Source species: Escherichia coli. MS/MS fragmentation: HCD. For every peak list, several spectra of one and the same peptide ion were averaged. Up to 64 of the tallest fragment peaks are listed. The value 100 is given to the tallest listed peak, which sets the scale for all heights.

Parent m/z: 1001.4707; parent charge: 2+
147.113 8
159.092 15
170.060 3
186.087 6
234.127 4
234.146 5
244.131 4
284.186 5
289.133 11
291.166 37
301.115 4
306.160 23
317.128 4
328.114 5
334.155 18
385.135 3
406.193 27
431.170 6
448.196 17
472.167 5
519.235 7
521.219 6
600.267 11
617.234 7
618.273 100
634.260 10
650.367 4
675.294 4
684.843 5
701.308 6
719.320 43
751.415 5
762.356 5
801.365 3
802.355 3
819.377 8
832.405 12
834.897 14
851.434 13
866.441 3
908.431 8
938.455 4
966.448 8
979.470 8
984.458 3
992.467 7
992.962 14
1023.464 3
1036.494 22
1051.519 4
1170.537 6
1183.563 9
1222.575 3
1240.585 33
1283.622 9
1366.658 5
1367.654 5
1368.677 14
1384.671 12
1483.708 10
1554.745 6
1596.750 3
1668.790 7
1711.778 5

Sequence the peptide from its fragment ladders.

Neutral precursor mass: 2000.927 Da, from m/z 1001.4707 at charge 2+.

y ladder, starting at 19.018 for water plus a proton, read from the C-terminus:
y1 147.113: +128.095 = K
y2 234.146: +87.033 = S
y3 291.166: +57.020 = G
y4 406.193: +115.027 = D
y5 521.219: +115.026 = D
y6 618.273: +97.054 = P
y7 719.320: +101.047 = T
y8 832.405: +113.085 = L/I
y9 979.470: +147.065 = F
y10 1036.494: +57.024 = G
y11 1183.563: +147.069 = F
y12 1240.585: +57.022 = G
y13 1368.677: +128.092 = K
y14 1483.708: +115.031 = D
y15 1554.745: +71.037 = A
y16 1668.790: +114.045 = N
Step from the last y ion to MH+: 333.14 = a gap consistent with F + W

With a proton (1.007) as the starting point, the b ladder from the N-terminus reads:
b2 334.155: +333.148 = a gap consistent with F + W
b3 448.196: +114.041 = N
b4 519.235: +71.039 = A
b5 634.260: +115.025 = D
b6 762.356: +128.096 = K
b7 819.377: +57.021 = G
b8 966.448: +147.071 = F
b9 1023.464: +57.016 = G
b10 1170.537: +147.073 = F
b11 1283.622: +113.085 = L/I
b12 1384.671: +101.049 = T
b14 1596.750: +212.079 = a gap consistent with D + P
b15 1711.778: +115.028 = D
Subtracting water and the last b ion from MH+: 272.15 = an unresolved gap

Reading, N- to C-terminus: <gap 333.148>NADKGFGFLTPDDGSK (unresolved stretches are given as masses). Mass does not tell L from I, so L stands for either.

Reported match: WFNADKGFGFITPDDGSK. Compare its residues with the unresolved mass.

333.148: WF, 333.148 by calculation
The peptide's calculated mass is 2000.927 Da.

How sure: 99%
Identified fragments:
  147.113 y1
  234.146 y2
  291.166 y3
  406.193 y4
  521.219 y5
  618.273 y6
  719.320 y7
  832.405 y8
  979.470 y9
  1036.494 y10
  1183.563 y11
  1240.585 y12
  1368.677 y13
  684.843 y13(2+)
  1483.708 y14
  1554.745 y15
  1668.790 y16
  834.897 y16(2+)
  908.431 y17(2+)
  334.155 b2
  448.196 b3
  519.235 b4
  634.260 b5
  762.356 b6
  819.377 b7
  966.448 b8
  1023.464 b9
  1170.537 b10
  1283.622 b11
  1384.671 b12
  1596.750 b14
  1711.778 b15
  600.267 y6-H2O
  701.308 y7-H2O
  1222.575 y12-H2O
  431.170 b3-NH3
  617.234 b5-NH3
  801.365 b7-H2O
  802.355 b7-NH3
  1366.658 b12-H2O
  1367.654 b12-NH3
  306.160 a2
  938.455 a8
  992.467 parent-H2O(2+)
  992.962 parent-NH3(2+)
  186.087 internal NA
  244.131 internal DK
  301.115 internal NAD
  328.114 internal PDD
  385.135 internal PDDG
  472.167 internal PDDGS
  159.092 Imm-W